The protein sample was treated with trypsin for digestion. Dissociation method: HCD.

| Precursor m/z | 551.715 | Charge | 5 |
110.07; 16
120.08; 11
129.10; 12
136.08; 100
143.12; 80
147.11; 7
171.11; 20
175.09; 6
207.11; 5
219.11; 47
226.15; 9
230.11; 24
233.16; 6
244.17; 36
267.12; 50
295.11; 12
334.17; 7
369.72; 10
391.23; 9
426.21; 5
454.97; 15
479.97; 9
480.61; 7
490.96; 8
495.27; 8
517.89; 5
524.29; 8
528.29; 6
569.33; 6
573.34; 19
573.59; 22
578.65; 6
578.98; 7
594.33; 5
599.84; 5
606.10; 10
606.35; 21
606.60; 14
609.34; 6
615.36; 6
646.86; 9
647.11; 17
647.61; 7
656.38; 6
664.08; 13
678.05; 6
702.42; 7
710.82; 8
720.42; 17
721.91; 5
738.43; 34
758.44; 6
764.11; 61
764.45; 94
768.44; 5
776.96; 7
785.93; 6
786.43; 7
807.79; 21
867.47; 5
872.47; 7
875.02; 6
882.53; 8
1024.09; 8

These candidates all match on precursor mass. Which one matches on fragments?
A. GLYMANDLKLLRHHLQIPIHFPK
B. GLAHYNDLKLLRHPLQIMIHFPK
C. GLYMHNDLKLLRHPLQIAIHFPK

Candidate A, GLYMANDLKLLRHHLQIPIHFPK.

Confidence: very high, 99%
Marked peaks: 136.08 = Y immonium, 764.45 = y19+++ M+1, 143.12 = a2, 764.11 = y19+++, 267.12 = int(YM-CO), 244.17 = y2, 738.43 = y6, 807.79 = y20+++, 171.11 = b2, 110.07 = H immonium, 664.08 = y16+++, 129.10 = y1-H2O, 295.11 = int(YM), 120.08 = F immonium, 369.72 = y6++, 391.23 = y3, 226.15 = y2-H2O, 495.27 = int(PIHF), 147.11 = y1, 334.17 = b3, 702.42 = y17+++, 615.36 = y10++, 528.29 = y4, 875.02 = y14++